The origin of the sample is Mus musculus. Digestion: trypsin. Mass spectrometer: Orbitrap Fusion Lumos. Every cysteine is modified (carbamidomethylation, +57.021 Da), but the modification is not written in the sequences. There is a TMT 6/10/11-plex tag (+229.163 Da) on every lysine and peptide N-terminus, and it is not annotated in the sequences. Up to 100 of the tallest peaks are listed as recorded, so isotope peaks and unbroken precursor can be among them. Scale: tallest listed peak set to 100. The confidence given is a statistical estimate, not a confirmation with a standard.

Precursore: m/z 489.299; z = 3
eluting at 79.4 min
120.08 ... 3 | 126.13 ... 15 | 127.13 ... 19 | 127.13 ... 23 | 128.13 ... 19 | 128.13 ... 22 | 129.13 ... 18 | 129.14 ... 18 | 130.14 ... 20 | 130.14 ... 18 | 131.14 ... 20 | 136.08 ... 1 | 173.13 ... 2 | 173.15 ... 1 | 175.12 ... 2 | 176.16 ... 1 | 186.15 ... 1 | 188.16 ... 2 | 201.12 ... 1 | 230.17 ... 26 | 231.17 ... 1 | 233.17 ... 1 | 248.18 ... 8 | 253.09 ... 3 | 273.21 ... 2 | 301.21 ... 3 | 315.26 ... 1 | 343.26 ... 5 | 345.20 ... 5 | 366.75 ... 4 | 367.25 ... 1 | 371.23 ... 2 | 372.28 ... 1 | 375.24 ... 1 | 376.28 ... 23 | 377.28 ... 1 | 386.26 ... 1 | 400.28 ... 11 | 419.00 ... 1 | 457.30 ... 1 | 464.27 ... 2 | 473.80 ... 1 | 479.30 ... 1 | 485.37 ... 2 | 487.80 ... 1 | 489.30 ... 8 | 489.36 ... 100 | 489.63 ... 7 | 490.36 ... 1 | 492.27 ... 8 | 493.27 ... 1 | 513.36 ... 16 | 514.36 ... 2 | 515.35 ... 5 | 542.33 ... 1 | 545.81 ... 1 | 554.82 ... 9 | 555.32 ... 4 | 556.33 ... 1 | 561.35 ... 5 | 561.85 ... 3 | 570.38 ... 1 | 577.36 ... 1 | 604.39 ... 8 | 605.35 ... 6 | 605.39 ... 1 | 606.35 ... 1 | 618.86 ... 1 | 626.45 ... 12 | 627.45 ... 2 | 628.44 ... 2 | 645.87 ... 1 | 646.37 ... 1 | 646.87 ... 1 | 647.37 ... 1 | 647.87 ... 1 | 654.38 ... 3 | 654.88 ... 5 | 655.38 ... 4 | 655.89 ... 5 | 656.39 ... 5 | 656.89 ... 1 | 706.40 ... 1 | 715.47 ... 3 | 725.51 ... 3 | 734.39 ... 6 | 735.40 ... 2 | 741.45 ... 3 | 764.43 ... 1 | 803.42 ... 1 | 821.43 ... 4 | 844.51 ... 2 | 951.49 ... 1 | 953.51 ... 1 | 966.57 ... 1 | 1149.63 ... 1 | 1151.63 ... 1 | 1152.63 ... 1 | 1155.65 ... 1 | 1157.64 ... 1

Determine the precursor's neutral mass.
The m/z less the proton mass (1.00728), all multiplied by 3, is 1464.875 Da.

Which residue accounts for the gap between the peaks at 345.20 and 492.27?
Observed 147.07, residue mass 147.07, matched to phenylalanine (F).

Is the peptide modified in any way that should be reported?
Nope.

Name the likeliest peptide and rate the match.
DFLESIRK
Certainty: 99%
Runners-up: none close

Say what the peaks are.
120.08 Imm-F
126.13 reporter ion
127.13 reporter ion
127.13 reporter ion
128.13 reporter ion
128.13 reporter ion
129.13 reporter ion
129.14 reporter ion
130.14 reporter ion
130.14 reporter ion
131.14 reporter ion
230.17 tag ion
231.17 tag ion 13C
345.20 b1
366.75 y4 2+
367.25 y4 2+ 13C
376.28 y1
377.28 y1 13C
464.27 a2
479.30 y6-NH3 2+
489.30 precursor 3+
489.63 precursor 3+ 13C
492.27 b2
493.27 b2 13C
514.36 y2-H2O
515.35 y2-NH3
545.81 b7 2+
561.35 y7 2+
561.85 y7 2+ 13C
577.36 a3
605.35 b3
606.35 b3 13C
627.45 y3-H2O
628.44 y3-NH3
706.40 a4
715.47 y4-NH3
734.39 b4
735.40 b4 13C
803.42 b5-H2O
821.43 b5
844.51 y5-NH3